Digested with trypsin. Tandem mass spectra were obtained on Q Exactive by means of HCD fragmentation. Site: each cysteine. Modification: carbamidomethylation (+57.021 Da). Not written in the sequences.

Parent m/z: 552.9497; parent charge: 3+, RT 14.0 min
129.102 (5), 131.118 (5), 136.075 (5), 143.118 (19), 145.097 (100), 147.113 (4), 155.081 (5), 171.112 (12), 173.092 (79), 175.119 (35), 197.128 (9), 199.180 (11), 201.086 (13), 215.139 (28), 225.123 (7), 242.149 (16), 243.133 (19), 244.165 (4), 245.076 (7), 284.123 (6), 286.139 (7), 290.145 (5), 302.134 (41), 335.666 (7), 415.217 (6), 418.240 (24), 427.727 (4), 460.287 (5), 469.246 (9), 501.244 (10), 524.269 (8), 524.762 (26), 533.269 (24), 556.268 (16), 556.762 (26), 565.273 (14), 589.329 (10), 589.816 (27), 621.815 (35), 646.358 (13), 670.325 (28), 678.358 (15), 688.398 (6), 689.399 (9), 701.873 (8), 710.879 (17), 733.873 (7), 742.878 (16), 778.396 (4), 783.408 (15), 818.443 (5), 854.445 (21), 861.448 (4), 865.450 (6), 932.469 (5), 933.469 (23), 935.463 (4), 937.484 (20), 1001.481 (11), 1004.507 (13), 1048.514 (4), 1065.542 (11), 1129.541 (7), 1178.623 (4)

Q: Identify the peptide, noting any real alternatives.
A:
1. TAEIIQM(ox)ALHDKDR (confidence 99%)

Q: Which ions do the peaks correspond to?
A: 175.119 is y1, 290.145 is y2, 418.240 is y3, 533.269 is y4, 670.325 is y5, 335.666 is y5++, 783.408 is y6, 854.445 is y7, 427.727 is y7++, 1001.481 is y8, 501.244 is y8++, 1129.541 is y9, 565.273 is y9++, 621.815 is y10++, 678.358 is y11++, 742.878 is y12++, 778.396 is y13++, 173.092 is b2, 302.134 is b3, 415.217 is b4, 937.484 is y8-CH4SO, 469.246 is y8-CH4SO++, 1065.542 is y9-CH4SO, 556.268 is y9-H2O++, 556.762 is y9-NH3++, 1178.623 is y10-CH4SO, 589.816 is y10-CH4SO++, 646.358 is y11-CH4SO++, 710.879 is y12-CH4SO++, 733.873 is y12-H2O++, 155.081 is b2-H2O, 284.123 is b3-H2O, 145.097 is a2, 201.086 is int(AE), 215.139 is int(EI-CO), 225.123 is int(EI-H2O), 242.149 is int(IQ), 243.133 is int(EI)
Further peaks fit a co-eluting peptide: VADEVETLAR, charge 2, m/z 551.79; its peaks: 171.112 is b2, 286.139 is b3, 460.287 is y4, 589.329 is y5, 688.398 is y6, 932.469 is y8